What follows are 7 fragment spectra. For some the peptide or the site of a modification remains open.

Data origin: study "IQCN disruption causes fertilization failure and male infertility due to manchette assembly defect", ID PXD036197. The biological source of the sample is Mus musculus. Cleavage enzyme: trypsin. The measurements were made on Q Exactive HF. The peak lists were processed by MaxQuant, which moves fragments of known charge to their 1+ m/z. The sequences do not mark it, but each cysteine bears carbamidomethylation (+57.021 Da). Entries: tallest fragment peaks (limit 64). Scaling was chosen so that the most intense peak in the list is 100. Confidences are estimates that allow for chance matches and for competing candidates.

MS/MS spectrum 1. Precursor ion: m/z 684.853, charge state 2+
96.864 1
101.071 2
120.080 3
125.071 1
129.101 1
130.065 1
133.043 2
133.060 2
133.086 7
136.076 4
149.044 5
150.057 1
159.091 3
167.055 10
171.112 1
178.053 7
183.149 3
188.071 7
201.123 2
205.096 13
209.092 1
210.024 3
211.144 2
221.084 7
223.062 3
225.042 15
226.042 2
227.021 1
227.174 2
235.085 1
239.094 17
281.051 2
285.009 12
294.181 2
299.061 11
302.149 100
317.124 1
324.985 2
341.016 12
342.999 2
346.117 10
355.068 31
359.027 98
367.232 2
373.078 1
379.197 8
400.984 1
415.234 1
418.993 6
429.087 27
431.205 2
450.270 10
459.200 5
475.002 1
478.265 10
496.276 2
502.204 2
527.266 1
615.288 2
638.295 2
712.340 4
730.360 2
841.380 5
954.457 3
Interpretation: EPIGVCGQIIPW (probable)
Assigned peaks: [(302.149, "y2"), (205.096, "y1"), (478.265, "b5-18"), (346.117, "internal-CGQ"), (379.197, "b4-18"), (841.380, "b8"), (459.200, "internal-CGQI"), (159.091, "immonium W"), (954.457, "b9"), (638.295, "b6-18"), (101.071, "immonium Q"), (496.276, "b5"), (133.043, "immonium C(cam)"), (367.232, "internal-PIGV"), (527.266, "internal-PIGVC"), (317.124, "internal-GVC"), (415.234, "y3"), (209.092, "b2-18")]

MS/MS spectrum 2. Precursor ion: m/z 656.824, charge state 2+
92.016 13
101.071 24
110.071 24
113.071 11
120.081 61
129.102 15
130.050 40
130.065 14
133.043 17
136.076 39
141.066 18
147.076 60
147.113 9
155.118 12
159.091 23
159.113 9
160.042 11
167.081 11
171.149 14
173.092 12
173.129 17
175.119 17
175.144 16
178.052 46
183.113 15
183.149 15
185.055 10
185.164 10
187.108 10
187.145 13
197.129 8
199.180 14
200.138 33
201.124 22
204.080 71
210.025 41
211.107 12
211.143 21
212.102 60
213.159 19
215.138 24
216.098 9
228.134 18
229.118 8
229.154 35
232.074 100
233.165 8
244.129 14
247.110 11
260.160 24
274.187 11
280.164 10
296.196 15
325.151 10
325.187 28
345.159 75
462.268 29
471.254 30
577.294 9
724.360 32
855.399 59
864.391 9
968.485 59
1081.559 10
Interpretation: CAIIMFDVTSR (secure)
Assigned peaks: [(232.074, "b2"), (345.159, "b3"), (204.080, "a2"), (120.081, "immonium F"), (968.485, "y8"), (855.399, "y7"), (724.360, "y6"), (462.268, "y4"), (133.043, "a1"), (175.119, "y1"), (1081.559, "y9"), (577.294, "y5")]

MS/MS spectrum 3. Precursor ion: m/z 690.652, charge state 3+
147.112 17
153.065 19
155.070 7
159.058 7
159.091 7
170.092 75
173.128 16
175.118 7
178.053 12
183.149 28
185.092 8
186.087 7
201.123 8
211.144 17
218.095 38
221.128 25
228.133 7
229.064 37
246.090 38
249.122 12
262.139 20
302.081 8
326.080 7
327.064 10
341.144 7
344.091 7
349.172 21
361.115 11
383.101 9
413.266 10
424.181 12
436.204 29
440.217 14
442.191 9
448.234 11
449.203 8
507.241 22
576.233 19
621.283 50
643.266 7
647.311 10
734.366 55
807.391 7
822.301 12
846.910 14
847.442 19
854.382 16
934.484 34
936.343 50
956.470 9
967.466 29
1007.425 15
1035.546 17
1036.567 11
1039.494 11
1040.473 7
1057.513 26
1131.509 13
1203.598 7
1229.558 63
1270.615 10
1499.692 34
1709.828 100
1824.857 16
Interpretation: NMDPLNDNVTSLLNASSDK with a sodium ion in place of a proton (+21.982 Da); the site is not settled (probable)
Assigned peaks: [(1709.828, "y16"), (734.366, "y7"), (936.343, "b8"), (621.283, "y6"), (218.095, "a2"), (246.090, "b2"), (229.064, "b2-17"), (934.484, "y9"), (1499.692, "y14"), (436.204, "y4"), (183.149, "internal-PL-28"), (507.241, "y5"), (349.172, "y3"), (262.139, "y2"), (847.442, "y8"), (576.233, "internal-PLND[+21.9819]N"), (211.144, "internal-PL"), (147.112, "y1"), (173.128, "internal-VT-28"), (1824.857, "y17"), (846.910, "y16-17^2"), (822.301, "b7"), (361.115, "b3"), (201.123, "internal-VT"), (228.133, "internal-LN"), (186.087, "internal-NA"), (344.091, "b3-17")]

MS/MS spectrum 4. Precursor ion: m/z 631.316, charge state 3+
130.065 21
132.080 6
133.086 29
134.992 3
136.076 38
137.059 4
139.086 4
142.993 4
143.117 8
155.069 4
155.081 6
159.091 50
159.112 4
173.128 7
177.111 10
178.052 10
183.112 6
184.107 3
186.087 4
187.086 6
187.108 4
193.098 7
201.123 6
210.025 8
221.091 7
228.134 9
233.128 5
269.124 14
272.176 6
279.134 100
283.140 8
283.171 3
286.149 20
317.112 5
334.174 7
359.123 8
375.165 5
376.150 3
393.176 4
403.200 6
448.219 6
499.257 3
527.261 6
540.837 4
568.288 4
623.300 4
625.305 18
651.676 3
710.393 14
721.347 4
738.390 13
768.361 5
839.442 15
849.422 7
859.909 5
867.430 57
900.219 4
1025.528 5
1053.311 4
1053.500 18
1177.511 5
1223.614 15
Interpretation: QSHGKSLEWIGYIYPN (favoured)
Assigned peaks: [(867.430, "b8"), (159.091, "immonium W"), (136.076, "immonium Y"), (1053.500, "b9"), (625.305, "b6"), (1223.614, "b11"), (839.442, "y7"), (710.393, "a7"), (738.390, "b7"), (334.174, "internal-IGY"), (849.422, "b8-18"), (527.261, "b9^2"), (375.165, "y3-18"), (393.176, "y3"), (376.150, "y3-17")]

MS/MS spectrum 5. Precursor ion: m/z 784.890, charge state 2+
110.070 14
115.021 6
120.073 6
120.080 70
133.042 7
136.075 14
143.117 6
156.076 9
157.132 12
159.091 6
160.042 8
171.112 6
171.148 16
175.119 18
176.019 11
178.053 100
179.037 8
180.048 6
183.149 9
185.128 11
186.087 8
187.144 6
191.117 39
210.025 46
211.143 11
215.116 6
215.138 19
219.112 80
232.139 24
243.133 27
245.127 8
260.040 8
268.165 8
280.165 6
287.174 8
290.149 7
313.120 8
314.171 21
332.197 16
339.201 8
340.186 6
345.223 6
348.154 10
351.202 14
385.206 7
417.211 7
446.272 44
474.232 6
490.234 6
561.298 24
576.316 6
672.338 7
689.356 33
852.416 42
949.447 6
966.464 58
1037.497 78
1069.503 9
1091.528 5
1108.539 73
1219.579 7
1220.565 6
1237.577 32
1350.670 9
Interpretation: FALEAANYQDTIGR (secure)
Assigned peaks: [(219.112, "b2"), (1037.497, "y9"), (1108.539, "y10"), (120.080, "immonium F"), (966.464, "y8"), (446.272, "y4"), (852.416, "y7"), (191.117, "a2"), (689.356, "y6"), (1237.577, "y11"), (243.133, "internal-LE"), (232.139, "y2"), (561.298, "y5"), (314.171, "internal-ALE"), (215.138, "internal-TI"), (175.119, "y1"), (332.197, "b3"), (136.075, "immonium Y"), (157.132, "internal-AL-28"), (185.128, "internal-AL"), (1350.670, "y12"), (186.087, "internal-AN"), (385.206, "internal-ALEA"), (1219.579, "y11-18"), (672.338, "y6-17"), (187.144, "internal-TI-28"), (171.112, "internal-IG"), (1220.565, "y11-17"), (345.223, "y3"), (949.447, "y8-17"), (143.117, "internal-IG-28"), (215.116, "y2-17")]

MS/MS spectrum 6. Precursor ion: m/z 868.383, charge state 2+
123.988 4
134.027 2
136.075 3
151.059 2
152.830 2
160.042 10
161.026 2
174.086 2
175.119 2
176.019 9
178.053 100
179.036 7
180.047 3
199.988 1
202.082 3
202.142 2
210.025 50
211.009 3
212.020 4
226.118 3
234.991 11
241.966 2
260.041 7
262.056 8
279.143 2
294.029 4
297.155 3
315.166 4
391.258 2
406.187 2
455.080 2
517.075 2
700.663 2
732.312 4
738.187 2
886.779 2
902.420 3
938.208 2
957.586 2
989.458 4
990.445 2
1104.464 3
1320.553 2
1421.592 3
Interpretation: NSLTSEDSAVYYCAR (probable)
Assigned peaks: [(315.166, "b3"), (989.458, "y8"), (732.312, "y5"), (202.082, "b2"), (1421.592, "y12"), (902.420, "y7"), (297.155, "b3-18"), (136.075, "immonium Y"), (1320.553, "y11"), (174.086, "a2"), (406.187, "y3"), (175.119, "y1")]

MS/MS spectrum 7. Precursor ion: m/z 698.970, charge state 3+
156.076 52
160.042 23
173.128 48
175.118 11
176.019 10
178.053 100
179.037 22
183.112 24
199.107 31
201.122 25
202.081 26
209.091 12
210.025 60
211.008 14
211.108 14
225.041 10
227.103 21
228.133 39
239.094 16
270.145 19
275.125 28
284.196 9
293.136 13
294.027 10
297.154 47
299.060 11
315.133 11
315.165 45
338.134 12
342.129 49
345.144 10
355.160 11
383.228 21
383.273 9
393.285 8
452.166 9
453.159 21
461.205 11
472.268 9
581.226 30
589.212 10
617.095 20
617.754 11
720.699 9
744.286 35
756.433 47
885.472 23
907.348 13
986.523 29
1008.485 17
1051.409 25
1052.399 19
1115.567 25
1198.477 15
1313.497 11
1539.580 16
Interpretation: INSLQPEDFGSYYCQHH (secure)
Assigned peaks: [(156.076, "y1"), (342.129, "internal-PED"), (297.154, "b3-18"), (315.165, "b3"), (228.133, "b2"), (744.286, "y5"), (581.226, "y4"), (275.125, "y2-18"), (1051.409, "y8"), (1539.580, "y12"), (1198.477, "y9"), (211.108, "b2-17"), (907.348, "y6"), (293.136, "y2"), (355.160, "internal-QPE"), (1313.497, "y10")]